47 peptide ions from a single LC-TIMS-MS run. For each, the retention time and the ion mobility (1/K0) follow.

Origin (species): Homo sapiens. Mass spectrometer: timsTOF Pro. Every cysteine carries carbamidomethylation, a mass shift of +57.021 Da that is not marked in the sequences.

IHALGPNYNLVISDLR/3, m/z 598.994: 68.5 min, 1/K0 0.834
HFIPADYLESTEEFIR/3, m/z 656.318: 81.7 min, 1/K0 0.942
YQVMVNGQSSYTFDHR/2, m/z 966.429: 46.0 min, 1/K0 1.127
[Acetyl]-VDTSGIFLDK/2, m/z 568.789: 59.4 min, 1/K0 0.867
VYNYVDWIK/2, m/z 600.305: 66.2 min, 1/K0 0.929
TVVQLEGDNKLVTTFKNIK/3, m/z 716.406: 60.1 min, 1/K0 0.975
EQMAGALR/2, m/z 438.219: 23.6 min, 1/K0 0.790
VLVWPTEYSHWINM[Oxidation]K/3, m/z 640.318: 74.3 min, 1/K0 0.902
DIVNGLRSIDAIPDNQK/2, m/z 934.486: 58.0 min, 1/K0 1.094
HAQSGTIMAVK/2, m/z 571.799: 20.2 min, 1/K0 0.899
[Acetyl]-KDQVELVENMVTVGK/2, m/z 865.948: 61.1 min, 1/K0 1.090
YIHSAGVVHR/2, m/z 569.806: 15.3 min, 1/K0 0.916
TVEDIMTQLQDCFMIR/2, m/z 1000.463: 102.6 min, 1/K0 1.165
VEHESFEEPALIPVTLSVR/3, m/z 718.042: 77.6 min, 1/K0 0.914
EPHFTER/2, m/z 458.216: 14.8 min, 1/K0 0.804
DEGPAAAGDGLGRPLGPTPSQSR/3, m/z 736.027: 44.3 min, 1/K0 0.895
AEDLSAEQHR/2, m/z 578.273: 13.1 min, 1/K0 0.885
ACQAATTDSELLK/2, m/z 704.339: 35.9 min, 1/K0 0.987
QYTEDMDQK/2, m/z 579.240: 21.0 min, 1/K0 0.905
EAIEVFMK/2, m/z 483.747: 52.8 min, 1/K0 0.817
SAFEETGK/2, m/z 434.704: 15.0 min, 1/K0 0.767
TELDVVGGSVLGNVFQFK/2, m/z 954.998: 98.2 min, 1/K0 1.178
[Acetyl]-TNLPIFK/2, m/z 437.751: 51.2 min, 1/K0 0.852
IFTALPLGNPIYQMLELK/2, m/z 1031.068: 107.7 min, 1/K0 1.199
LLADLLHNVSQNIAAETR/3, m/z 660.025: 83.7 min, 1/K0 0.912
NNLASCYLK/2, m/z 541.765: 38.8 min, 1/K0 0.879
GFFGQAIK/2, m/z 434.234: 46.7 min, 1/K0 0.775
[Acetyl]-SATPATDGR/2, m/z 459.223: 16.4 min, 1/K0 0.795
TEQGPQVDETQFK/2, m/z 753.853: 36.5 min, 1/K0 1.005
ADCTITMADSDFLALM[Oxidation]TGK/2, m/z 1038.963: 79.2 min, 1/K0 1.182
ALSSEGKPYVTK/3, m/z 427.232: 22.3 min, 1/K0 0.790
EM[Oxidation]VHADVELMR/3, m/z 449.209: 39.1 min, 1/K0 0.801
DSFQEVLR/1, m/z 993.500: 47.6 min, 1/K0 1.256
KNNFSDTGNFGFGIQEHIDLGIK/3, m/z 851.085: 73.2 min, 1/K0 1.062
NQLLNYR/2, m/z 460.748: 34.2 min, 1/K0 0.823
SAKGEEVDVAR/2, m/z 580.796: 15.4 min, 1/K0 0.877
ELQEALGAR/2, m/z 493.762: 31.8 min, 1/K0 0.824
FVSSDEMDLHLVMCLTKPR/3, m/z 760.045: 74.7 min, 1/K0 1.016
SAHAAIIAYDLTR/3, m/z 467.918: 47.1 min, 1/K0 0.770
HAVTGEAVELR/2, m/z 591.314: 27.3 min, 1/K0 0.929
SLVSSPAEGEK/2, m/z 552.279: 30.8 min, 1/K0 0.870
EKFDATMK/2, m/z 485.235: 19.8 min, 1/K0 0.811
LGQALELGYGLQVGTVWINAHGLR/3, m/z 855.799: 93.0 min, 1/K0 1.093
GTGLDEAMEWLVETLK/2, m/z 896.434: 110.0 min, 1/K0 1.088
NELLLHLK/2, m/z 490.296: 44.0 min, 1/K0 0.860
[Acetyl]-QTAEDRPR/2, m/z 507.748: 8.3 min, 1/K0 0.860
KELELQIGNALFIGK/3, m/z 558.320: 74.0 min, 1/K0 0.852